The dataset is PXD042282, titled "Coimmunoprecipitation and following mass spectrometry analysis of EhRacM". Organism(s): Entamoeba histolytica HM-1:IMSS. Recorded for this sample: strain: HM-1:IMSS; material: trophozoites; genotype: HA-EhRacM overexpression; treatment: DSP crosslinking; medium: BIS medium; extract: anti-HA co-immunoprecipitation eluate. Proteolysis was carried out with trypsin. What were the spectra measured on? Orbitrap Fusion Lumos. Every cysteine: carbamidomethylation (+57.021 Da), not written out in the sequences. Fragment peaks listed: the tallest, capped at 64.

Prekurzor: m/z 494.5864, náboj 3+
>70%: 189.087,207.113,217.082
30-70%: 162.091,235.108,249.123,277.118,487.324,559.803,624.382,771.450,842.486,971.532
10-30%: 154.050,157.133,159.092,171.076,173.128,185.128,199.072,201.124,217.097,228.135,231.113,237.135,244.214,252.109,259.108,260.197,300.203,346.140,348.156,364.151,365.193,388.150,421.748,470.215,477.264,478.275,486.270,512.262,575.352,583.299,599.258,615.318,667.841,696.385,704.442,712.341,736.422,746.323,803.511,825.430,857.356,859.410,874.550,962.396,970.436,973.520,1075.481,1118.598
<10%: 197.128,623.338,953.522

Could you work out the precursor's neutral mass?
In daltons, 1480.737, from (m/z − 1.00728) × 3.

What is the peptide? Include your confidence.
FSEFEAFHNLIK, secure

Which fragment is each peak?
207.113: a2
217.097: b2-H2O
235.108: b2
260.197: y2
346.140: b3-H2O
348.156: int. FEA
364.151: b3
365.193: int. HNL
421.748: y7²⁺
470.215: int. AFHN
477.264: y8-H2O²⁺
478.275: int. HNLI
486.270: y8²⁺
487.324: y4
512.262: int. FHNL
559.803: y9²⁺
615.318: y10-H2O²⁺
624.382: y5
667.841: y11²⁺
771.450: y6
842.486: y7
953.522: y8-H2O
971.532: y8
1118.598: y9

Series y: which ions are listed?
y2, y4, y5, y6, y7, y8, y9 and y11.

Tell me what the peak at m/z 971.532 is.
Ion: y8. m/z: 971.532. Corresponds to the last 8 residues (EAFHNLIK), charge 1+.

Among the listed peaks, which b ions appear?
b2 and b3.